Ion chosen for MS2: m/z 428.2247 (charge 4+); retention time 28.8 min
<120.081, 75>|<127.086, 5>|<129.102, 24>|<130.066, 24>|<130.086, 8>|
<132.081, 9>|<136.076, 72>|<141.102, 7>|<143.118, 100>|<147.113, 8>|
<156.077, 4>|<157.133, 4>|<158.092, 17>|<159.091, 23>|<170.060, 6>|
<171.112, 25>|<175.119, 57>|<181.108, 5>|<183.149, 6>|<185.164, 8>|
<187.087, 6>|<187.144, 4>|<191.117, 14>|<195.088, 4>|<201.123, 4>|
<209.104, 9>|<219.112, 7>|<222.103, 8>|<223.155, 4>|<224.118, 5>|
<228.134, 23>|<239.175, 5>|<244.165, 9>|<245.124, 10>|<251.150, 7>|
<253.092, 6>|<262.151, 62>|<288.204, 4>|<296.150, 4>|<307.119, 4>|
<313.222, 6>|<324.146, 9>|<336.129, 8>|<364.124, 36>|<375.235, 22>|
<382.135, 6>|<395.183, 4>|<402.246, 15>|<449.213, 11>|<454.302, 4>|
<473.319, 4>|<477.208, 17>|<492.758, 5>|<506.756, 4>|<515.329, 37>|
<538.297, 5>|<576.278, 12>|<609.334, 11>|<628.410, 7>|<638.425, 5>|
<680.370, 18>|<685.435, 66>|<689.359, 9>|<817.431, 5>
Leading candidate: EDHLVLWHAAYLSR, 99%
Mods: none; Molecular formula: C79H116N22O21; Theoretical neutral mass: 1708.8685 Da; Precursor mass error: +0.7 ppm
Identified fragments: 175.119 [y1], 262.151 [y2], 375.235 [y3], 538.297 [y4], 609.334 [y5], 680.370 [y6], 817.431 [y7], 382.135 [b3], 158.092 [y1-NH3], 245.124 [y2-NH3], 364.124 [b3-H2O], 477.208 [b4-H2O], 576.278 [b5-H2O], 689.359 [b6-H2O], 506.756 [b8-H2O 2+], 395.183 [WHA internal], 136.076 [imm Y], 159.091 [imm W]

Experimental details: Sample details: organism: polyphosphate accumulating organism enrichment (Ca. Accumulibacter, Dechloromonas); material: extracellular polymeric substances of enrichment biomass; treatment: 13C-acetate labelling; medium: mineral medium with acetate and yeast extract; setting: anaerobic-aerobic sequencing batch reactor, end of aerobic phase; extract: alkaline EPS extraction (0.1 M NaOH, 80 °C). Cleavage enzyme: trypsin. Fragmentation by HCD; spectra measured on Q Exactive.